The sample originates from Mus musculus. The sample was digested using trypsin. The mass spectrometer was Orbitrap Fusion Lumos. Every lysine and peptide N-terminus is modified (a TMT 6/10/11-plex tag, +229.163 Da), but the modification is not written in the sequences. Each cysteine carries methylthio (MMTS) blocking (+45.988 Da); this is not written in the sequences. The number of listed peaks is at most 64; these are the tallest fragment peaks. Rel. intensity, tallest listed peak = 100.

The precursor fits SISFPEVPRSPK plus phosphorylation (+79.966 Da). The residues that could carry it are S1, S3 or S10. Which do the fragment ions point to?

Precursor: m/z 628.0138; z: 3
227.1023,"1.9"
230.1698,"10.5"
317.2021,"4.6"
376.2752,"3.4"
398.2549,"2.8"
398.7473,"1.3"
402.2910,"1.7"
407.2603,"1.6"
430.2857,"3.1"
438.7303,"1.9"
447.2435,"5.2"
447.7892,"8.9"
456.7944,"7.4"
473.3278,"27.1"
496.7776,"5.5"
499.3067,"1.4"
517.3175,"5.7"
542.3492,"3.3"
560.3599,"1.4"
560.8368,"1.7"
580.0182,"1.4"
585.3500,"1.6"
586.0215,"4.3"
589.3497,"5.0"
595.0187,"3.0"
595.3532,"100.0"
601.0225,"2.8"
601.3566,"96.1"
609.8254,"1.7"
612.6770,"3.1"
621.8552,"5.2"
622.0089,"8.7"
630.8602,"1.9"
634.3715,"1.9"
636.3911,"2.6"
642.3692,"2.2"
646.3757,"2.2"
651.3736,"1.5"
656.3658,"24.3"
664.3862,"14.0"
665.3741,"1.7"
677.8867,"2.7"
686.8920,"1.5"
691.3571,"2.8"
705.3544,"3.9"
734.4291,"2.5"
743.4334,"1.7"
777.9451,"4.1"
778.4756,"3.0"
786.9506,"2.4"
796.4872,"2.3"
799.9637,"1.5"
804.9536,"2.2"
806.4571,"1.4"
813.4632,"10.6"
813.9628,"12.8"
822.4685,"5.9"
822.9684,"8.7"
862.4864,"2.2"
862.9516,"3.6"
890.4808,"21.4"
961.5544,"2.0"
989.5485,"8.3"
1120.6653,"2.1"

S10, not S3, is consistent with b4 at 664.3862, b6 at 890.4808 and b7 at 989.5485. Take b4 at 664.3862, b6 at 890.4808 and b7 at 989.5485: this evidence fits S10 and not S1. The modification is on S10: SISFPEVPRS[+79.9663]PK.

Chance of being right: 99%
Peaks accounted for: 376.2752: y1; 473.3278: y2; 447.2435: y5²⁺; 496.7776: y6²⁺; 609.8254: y8²⁺; 317.2021: b1; 430.2857: b2; 517.3175: b3; 664.3862: b4; 890.4808: b6; 989.5485: b7; 621.8552: b9²⁺; 705.3544: b10²⁺; 542.3492: y3-H3PO4; 398.2549: y5-H3PO4²⁺; 438.7303: y5-NH3²⁺; 447.7892: y6-H3PO4²⁺; 1120.6653: y8-H3PO4; 560.8368: y8-H3PO4²⁺; 634.3715: y9-H3PO4²⁺; 677.8867: y10-H3PO4²⁺; 734.4291: y11-H3PO4²⁺; 499.3067: b3-H2O; 646.3757: b4-H2O; 743.4334: b5-H2O; 656.3658: b10-H3PO4²⁺; 402.2910: a2; 636.3911: a4; 862.4864: a6; 961.5544: a7; 595.3532: prec-H3PO4³⁺; 622.0089: prec-H2O³⁺; 227.1023: int(PE); 230.1698: whole tag